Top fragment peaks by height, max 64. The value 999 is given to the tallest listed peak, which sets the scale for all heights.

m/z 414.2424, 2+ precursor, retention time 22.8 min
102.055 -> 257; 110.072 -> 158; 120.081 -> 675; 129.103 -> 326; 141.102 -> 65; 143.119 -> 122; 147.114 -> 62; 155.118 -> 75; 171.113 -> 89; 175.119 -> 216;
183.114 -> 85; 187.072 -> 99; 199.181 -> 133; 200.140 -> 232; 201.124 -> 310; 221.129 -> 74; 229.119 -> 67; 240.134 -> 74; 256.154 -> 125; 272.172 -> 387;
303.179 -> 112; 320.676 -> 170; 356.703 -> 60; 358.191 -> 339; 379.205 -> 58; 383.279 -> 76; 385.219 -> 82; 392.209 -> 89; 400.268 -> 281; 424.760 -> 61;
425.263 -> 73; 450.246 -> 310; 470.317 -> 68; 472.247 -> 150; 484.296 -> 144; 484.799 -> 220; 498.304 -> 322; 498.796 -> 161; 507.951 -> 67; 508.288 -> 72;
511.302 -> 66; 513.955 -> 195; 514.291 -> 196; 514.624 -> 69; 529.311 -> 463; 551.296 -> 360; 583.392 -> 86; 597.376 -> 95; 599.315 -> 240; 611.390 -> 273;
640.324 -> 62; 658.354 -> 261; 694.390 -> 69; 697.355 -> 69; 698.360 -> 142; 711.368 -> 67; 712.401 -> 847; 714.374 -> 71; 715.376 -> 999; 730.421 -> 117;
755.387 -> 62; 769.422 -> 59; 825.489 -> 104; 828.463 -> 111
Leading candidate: QIGEKPR
Reliability: fairly confident, 90%
Modifications: none
Chemical formula: C35H62N12O11
Calculated monoisotopic mass: 826.4661 Da
Matched intensity: 15%
Fragment ions:
mz,ion
102.055,E immonium
175.119,y1
256.154,y4-H2O^2
272.172,y2
400.268,y3
511.302,y4-H2O
529.311,y4
Apparently also in the isolation window: AGFTFAGR [z=2] - y3 303.179, y4 450.246, y5 551.296, y6 698.360, y7 755.387

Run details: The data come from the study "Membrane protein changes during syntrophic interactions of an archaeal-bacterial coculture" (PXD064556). Organisms in this study: Nitratidesulfovibrio vulgaris str. Hildenborough and Methanococcus maripaludis S2. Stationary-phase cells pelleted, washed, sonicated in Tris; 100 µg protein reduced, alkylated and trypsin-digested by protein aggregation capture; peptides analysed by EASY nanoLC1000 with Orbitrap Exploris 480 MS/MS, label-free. Sample conditions: material: whole cells; medium: CCMA medium, anaerobic, 37 °C; time: stationary phase. Proteins were cut into peptides with trypsin. The peptide ions were fragmented by HCD; the mass spectrometer was Orbitrap Exploris 480.